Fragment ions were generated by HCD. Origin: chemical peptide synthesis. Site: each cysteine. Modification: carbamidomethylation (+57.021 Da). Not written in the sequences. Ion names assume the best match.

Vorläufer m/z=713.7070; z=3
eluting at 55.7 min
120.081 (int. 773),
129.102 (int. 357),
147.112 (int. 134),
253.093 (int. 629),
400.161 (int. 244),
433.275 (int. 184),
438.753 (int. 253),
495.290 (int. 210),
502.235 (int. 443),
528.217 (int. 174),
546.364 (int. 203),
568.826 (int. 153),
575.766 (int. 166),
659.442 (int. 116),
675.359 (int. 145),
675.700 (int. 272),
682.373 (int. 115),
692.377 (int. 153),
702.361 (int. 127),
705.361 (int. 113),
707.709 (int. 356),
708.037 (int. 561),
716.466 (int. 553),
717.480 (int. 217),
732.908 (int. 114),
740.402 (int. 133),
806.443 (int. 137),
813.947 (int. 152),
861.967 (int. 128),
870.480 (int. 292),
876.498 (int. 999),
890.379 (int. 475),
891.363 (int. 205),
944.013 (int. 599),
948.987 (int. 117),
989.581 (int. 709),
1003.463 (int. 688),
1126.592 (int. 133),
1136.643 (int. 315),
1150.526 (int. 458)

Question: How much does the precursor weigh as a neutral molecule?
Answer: Using (m/z − 1.00728) × 3, the mass is 2138.099 Da.

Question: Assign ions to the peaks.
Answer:
147.11 → y1 +K
433.28 → y4 +SKA
546.36 → y5 +L
659.44 → y6 +L
716.47 → y7 +G
876.50 → y8 +C
438.75 → y8++
989.58 → y9 +L
495.29 → y9++
1136.64 → y10 +F
568.83 → y10++
732.91 → y13++ +TNL
806.44 → y14++ +F
870.48 → y15++ +Q
944.01 → y16++ +F
675.36 → y17+++ +H
253.09 → b2 +DH
400.16 → b3 +F
528.22 → b4 +Q
890.38 → b7 +FTN
1003.46 → b8 +L
502.24 → b8++
1150.53 → b9 +F
575.77 → b9++
129.10 → y1-H2O
861.97 → y15-NH3++
707.71 → prec-H2O+++
708.04 → prec-NH3+++
120.08 → imm F

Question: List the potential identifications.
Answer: DHFQFTNLFLCGLLSKAK - very strong